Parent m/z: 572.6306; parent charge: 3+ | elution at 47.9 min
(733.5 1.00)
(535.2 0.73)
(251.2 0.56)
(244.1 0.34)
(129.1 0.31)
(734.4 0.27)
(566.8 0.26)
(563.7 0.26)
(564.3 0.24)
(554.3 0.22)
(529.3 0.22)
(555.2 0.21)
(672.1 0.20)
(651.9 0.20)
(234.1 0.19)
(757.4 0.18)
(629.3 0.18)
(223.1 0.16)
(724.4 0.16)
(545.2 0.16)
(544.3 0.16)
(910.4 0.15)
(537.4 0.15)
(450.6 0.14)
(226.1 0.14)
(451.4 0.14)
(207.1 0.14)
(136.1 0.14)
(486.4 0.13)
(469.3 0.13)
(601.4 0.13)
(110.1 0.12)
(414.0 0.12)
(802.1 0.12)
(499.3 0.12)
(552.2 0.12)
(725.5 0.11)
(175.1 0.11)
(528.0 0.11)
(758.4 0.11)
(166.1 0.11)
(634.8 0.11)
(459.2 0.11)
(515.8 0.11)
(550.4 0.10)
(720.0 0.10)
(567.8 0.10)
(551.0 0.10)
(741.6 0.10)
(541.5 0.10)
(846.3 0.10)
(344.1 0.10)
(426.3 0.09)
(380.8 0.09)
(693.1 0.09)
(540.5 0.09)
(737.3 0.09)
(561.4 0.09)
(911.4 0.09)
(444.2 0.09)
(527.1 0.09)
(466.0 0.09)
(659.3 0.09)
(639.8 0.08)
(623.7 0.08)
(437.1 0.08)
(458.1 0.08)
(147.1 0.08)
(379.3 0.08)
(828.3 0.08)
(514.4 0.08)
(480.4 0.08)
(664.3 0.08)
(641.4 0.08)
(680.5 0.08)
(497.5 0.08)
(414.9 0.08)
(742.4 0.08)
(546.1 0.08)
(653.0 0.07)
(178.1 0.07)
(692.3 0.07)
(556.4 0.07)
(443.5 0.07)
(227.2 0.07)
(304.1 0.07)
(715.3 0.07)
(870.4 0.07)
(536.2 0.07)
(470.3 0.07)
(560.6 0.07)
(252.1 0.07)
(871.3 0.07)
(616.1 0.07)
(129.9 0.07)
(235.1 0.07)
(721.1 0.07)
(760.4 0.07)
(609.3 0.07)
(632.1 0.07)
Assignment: LHYTTETIKC(cam)PQPK, probability 99%
Modified residues: carbamidomethylation on C10
Precursor error: -0.7 ppm
Bond coverage: 12 of 13
Precursor neutral mass: 1714.870 Da
Fragment assignments: 110.1 = immonium H | 129.1 = y1-H2O | 136.1 = immonium Y | 147.1 = y1 | 223.1 = a2 | 244.1 = y2 | 251.2 = b2 | 469.3 = y4 | 480.4 = b8²⁺ | 486.4 = y8²⁺ | 535.2 = y13³⁺ | 544.3 = b9²⁺ | 551.0 = y9²⁺ | 566.8 = parent-H2O³⁺ | 601.4 = y10²⁺ | 629.3 = y5 | 651.9 = y11²⁺ | 733.5 = y12²⁺ | 757.4 = y6 | 758.4 = y6 isotope | 802.1 = y13²⁺ | 846.3 = b7 | 870.4 = y7

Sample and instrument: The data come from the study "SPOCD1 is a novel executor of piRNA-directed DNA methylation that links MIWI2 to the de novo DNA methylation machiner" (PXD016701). Origin (species): Mus musculus. Experimental condition: material: foetal testis; time: embryonic day 16.5; genotype: wild type; treatment: benzonase; extract: anti-HA immunoprecipitation. Digestion protease: trypsin. For these measurements the instrument was Orbitrap Fusion Lumos and fragmentation was done by HCD. Expect fragment mass errors of up to 0.5 m/z.